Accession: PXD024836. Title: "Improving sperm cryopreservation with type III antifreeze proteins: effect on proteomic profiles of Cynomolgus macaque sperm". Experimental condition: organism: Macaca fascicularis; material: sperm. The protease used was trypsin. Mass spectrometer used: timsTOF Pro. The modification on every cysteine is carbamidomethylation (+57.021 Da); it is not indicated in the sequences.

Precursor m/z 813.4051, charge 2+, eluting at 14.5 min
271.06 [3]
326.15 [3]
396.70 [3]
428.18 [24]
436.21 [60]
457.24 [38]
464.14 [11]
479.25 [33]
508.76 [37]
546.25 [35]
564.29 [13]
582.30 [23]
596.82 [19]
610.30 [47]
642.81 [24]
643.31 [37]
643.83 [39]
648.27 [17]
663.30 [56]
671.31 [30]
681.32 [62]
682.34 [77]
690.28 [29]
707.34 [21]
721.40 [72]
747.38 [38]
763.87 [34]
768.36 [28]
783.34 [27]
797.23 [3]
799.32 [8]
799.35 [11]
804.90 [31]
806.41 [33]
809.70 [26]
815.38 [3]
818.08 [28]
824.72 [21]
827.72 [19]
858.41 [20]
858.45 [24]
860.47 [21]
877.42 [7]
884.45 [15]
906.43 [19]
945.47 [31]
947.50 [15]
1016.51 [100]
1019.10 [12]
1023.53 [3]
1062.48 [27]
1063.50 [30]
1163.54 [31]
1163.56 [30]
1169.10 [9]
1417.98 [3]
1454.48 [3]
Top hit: VIEHMASHGTQFLR
Posterior probability: 0.99
Calculated mass: 1624.8144 Da
Precursor error: -11.5 ppm
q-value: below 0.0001
Order not fixed by the main ion series: G9-T10, Q11-R14
Fragment annotation:
mz,ion
479.25,b4
508.76,y9^2+
582.30,a5
610.30,b5
642.81,y11^2+
681.32,b6
707.34,y12^2+
721.40,y6
763.87,y13^2+
768.36,b7
804.90,prec-NH3^2+
858.45,y7
945.47,y8
1016.51,y9
1063.50,b10